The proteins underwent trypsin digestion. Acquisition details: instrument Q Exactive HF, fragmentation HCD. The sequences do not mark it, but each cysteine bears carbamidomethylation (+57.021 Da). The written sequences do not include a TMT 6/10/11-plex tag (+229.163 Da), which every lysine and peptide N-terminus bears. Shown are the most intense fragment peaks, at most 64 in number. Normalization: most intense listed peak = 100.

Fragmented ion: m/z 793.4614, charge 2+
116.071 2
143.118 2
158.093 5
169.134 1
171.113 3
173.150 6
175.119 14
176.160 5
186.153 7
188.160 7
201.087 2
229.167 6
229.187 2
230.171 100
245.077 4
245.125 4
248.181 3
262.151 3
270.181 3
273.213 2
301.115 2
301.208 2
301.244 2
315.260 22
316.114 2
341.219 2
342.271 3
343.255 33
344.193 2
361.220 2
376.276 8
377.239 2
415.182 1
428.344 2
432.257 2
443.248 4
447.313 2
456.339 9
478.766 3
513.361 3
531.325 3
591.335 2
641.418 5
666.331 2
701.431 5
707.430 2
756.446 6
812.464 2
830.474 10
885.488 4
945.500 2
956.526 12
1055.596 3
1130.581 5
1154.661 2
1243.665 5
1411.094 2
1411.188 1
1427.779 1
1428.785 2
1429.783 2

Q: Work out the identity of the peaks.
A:
  143.118 int(IG-CO)
  158.093 y1-NH3
  171.113 int(IG)
  175.119 y1
  201.087 int(EA)
  230.171 intact tag
  245.077 int(DE)
  245.125 y2-NH3
  262.151 y2
  270.181 int(AVV)
  301.115 int(GQD)
  315.260 a1
  316.114 int(DEA)
  341.219 int(AVVA)
  343.255 b1
  344.193 y3-NH3
  361.220 y3
  415.182 int(DEAV)
  428.344 a2
  432.257 y4
  456.339 b2
  513.361 b3
  531.325 y5
  641.418 b4
  701.431 y7
  756.446 b5
  812.464 y8-H2O
  830.474 y8
  885.488 b6
  945.500 y9
  956.526 b7
  1055.596 b8
  1130.581 y11
  1154.661 b9
  1243.665 y12

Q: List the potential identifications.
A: IIGQDEAVVAVSR (prob. 99%)